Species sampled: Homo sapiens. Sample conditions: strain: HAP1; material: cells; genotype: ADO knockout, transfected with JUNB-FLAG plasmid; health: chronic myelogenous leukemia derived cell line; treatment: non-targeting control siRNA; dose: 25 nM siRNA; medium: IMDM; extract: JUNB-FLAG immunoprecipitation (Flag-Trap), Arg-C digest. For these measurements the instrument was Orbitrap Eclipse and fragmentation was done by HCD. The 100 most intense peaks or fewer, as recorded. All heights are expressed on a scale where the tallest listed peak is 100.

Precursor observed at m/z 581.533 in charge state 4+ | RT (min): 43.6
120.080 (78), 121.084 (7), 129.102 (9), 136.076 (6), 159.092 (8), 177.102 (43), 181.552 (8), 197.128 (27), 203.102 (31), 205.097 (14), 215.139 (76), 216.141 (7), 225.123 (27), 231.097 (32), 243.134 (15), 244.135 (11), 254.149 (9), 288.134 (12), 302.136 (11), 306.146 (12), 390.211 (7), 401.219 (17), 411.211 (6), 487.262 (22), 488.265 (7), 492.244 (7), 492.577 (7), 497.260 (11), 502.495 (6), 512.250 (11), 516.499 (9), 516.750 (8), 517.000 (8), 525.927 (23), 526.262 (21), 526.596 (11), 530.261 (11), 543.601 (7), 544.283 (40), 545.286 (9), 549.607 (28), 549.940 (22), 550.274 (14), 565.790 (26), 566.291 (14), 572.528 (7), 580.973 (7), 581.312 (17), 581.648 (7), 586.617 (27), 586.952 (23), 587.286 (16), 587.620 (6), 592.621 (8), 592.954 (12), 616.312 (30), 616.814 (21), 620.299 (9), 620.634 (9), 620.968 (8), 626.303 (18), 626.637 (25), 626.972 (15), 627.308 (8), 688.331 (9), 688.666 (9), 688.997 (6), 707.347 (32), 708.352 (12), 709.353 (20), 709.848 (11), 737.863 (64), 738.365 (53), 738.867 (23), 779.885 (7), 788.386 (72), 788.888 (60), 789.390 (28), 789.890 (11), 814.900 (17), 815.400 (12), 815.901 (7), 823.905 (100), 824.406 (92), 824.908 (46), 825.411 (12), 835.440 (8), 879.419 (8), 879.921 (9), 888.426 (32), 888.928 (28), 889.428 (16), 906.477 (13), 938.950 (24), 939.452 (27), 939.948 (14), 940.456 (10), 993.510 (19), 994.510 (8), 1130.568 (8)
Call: ELGFTEATGWTHSAKYGPGTGR
Probability: 99%
Molecular formula: C103H151N29O33 | Theoretical neutral mass: 2322.1029 Da | Explained intensity: 85% | Source protein: Lysyl oxidase homolog 3 (LOXL3, P58215) | Species: Homo sapiens | Stretches of unproven order: E1-L2, G3-F4, G19-R22
Ions assigned: 390.211 is y4; 487.262 is y5; 544.283 is y6; 707.347 is y7; 835.440 is y8; 906.477 is y9; 993.510 is y10; 497.260 is y10^2+; 1130.568 is y11; 565.790 is y11^2+; 616.312 is y12^2+; 411.211 is y12^3+; 709.353 is y13^2+; 737.863 is y14^2+; 492.244 is y14^3+; 788.386 is y15^2+; 525.927 is y15^3+; 823.905 is y16^2+; 549.607 is y16^3+; 888.426 is y17^2+; 592.621 is y17^3+; 938.950 is y18^2+; 626.303 is y18^3+; 243.134 is b2; 814.900 is y16-18^2+; 879.419 is y17-18^2+; 879.921 is y17-17^2+; 225.123 is b2-18; 530.261 is b5-18; 215.139 is a2; 177.102 is internal-GF-28; 203.102 is internal-TE-28; 205.097 is internal-GF; 231.097 is internal-TE; 288.134 is internal-WT; 302.136 is internal-TEA; 306.146 is internal-GFT; 120.080 is immonium F; 136.076 is immonium Y; 159.092 is immonium W; 121.084 is immonium F isotope; 216.141 is a2 isotope; 488.265 is y5 isotope; 492.577 is y14^3+ isotope; 526.262 is y15^3+ isotope; 526.596 is y15^3+ 2nd isotope; 545.286 is y6 isotope; 549.940 is y16^3+ isotope; 550.274 is y16^3+ 2nd isotope; 566.291 is y11^2+ isotope; 592.954 is y17^3+ isotope; 616.814 is y12^2+ isotope; 626.637 is y18^3+ isotope; 626.972 is y18^3+ 2nd isotope; 627.308 is y18^3+ 3rd isotope; 708.352 is y7 isotope; 738.365 is y14^2+ isotope; 738.867 is y14^2+ 2nd isotope; 788.888 is y15^2+ isotope; 789.390 is y15^2+ 2nd isotope; 789.890 is y15^2+ 3rd isotope; 815.400 is y16-18^2+ isotope; 815.901 is y16-18^2+ 2nd isotope; 824.406 is y16^2+ isotope; 824.908 is y16^2+ 2nd isotope; 825.411 is y16^2+ 3rd isotope; 888.928 is y17^2+ isotope; 889.428 is y17^2+ 2nd isotope; 939.452 is y18^2+ isotope; 939.948 is y18^2+ 2nd isotope; 940.456 is y18^2+ 3rd isotope; 994.510 is y10 isotope